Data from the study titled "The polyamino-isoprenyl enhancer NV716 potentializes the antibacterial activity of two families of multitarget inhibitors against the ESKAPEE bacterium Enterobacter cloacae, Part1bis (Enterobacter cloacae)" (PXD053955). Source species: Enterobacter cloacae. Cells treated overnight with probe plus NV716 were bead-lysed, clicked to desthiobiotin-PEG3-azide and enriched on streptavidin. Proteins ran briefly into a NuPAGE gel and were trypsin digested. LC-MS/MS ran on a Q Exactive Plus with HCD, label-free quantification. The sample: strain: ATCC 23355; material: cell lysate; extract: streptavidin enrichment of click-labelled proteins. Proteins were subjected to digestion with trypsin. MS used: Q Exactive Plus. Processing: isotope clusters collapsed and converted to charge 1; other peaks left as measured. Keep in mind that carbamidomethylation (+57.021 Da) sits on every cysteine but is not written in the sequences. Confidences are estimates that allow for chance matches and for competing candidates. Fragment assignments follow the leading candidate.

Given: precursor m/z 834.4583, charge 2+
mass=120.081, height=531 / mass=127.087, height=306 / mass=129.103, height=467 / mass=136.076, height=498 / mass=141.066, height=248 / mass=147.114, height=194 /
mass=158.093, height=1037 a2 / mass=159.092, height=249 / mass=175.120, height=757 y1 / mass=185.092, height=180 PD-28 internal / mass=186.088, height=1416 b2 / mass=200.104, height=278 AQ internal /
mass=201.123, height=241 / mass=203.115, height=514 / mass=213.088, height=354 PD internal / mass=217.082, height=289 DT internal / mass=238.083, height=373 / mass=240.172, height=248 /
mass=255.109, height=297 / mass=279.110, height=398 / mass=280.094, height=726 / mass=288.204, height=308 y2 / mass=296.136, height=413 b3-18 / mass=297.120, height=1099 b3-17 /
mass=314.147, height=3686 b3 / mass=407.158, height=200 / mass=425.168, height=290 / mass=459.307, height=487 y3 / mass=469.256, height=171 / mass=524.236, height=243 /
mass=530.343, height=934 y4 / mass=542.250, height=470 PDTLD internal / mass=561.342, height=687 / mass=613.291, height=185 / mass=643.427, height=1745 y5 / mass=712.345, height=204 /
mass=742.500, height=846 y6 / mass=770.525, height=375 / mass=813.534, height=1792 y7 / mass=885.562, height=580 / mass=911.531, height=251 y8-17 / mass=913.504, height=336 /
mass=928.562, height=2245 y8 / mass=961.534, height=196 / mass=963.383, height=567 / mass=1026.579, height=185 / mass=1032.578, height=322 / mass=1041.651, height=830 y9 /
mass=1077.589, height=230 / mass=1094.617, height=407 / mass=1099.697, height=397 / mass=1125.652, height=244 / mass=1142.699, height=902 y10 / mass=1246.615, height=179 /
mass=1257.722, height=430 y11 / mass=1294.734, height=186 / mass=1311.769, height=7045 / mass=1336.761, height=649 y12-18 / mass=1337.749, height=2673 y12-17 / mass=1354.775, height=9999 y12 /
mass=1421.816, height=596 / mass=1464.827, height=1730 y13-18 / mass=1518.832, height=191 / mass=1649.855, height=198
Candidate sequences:
  NAQPDTLDAVLAK(carb)LR | 90%
Modified residues: carbamylation on K13 | Calculated monoisotopic mass: 1666.9002 Da | Intensity explained: 65% | Bonds covered: 13 of 14 | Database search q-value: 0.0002